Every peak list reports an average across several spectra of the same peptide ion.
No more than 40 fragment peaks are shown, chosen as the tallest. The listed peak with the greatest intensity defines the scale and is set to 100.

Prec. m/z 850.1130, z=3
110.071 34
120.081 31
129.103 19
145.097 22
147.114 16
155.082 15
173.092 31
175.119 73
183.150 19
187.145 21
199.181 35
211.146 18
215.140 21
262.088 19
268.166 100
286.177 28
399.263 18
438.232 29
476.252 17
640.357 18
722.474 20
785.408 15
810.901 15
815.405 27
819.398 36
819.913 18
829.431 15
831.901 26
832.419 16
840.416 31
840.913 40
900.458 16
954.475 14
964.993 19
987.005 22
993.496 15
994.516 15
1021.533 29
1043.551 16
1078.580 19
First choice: ATLLIETLPAVFQM(+15.99)DEILHALR plus a potassium ion in place of a proton (+37.956 Da), site not determined
Assignment confidence: 0.60
Other contenders: n/a
Fragment ions: 175.12 y1 | 722.47 y6 | 173.09 b2 | 286.18 b3 | 399.26 b4 | 819.91 y14-NH3 2+ | 155.08 b2-H2O | 268.17 b3-H2O | 1043.55 b10-H2O | 145.10 a2 | 183.15 internal LP-CO | 187.15 internal TL-CO | 211.15 internal LP | 215.14 internal TL | 110.07 immonium H | 120.08 immonium F

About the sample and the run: This sample is of Escherichia coli origin. Acquired with HCD fragmentation.